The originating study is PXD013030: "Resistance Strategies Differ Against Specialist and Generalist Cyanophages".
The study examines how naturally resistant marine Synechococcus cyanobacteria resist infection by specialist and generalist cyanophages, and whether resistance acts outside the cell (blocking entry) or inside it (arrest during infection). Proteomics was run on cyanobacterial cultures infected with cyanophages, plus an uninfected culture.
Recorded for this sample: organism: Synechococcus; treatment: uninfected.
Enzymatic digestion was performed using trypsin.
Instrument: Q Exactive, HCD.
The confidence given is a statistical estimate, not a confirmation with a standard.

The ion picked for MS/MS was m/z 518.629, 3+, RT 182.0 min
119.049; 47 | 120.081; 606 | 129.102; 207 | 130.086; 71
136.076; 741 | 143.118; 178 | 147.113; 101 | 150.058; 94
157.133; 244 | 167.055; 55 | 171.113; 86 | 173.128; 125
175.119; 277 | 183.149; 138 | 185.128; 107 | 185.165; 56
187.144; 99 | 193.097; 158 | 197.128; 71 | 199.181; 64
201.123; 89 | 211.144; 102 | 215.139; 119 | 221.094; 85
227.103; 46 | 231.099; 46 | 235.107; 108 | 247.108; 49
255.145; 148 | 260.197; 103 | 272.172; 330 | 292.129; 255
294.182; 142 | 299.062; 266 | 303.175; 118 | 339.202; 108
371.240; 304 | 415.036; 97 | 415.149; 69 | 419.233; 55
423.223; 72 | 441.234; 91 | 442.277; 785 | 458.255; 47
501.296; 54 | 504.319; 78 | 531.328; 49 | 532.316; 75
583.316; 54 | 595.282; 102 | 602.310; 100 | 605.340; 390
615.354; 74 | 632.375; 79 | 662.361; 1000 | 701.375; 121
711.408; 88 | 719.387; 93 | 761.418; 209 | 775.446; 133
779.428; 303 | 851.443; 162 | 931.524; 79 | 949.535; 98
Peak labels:
136.076 immonium Y
143.118 int(LG-CO)
171.113 int(LG)
175.119 y1
183.149 int(PI-CO)
187.144 int(LT-CO)
193.097 int(GY-CO)
197.128 int(VP)
211.144 int(PI)
215.139 int(LT)
221.094 int(GY)
231.099 int(TE)
235.107 int(YA)
255.145 y2-NH3
272.172 y2
292.129 int(GYA)
303.175 y5(2+)
339.202 b3
371.240 y3
419.233 b4-NH3
441.234 int(PLTE)
442.277 y4
531.328 b5-H2O
532.316 b5-NH3
605.340 y5
632.375 b6-H2O
662.361 y6
761.418 b7-H2O
775.446 y7
779.428 b7
931.524 b9-H2O
949.535 b9
Assignment: QPIPLTELGYAVPR
Probability correct: 0.99
Competing matches: nothing close
Modifications: none
Chemical formula: C72H116N18O20
Theoretical neutral mass: 1552.8613 Da
Intensity explained: 65%
Bonds covered: 8 of 13
Neutral mass: 1552.865 Da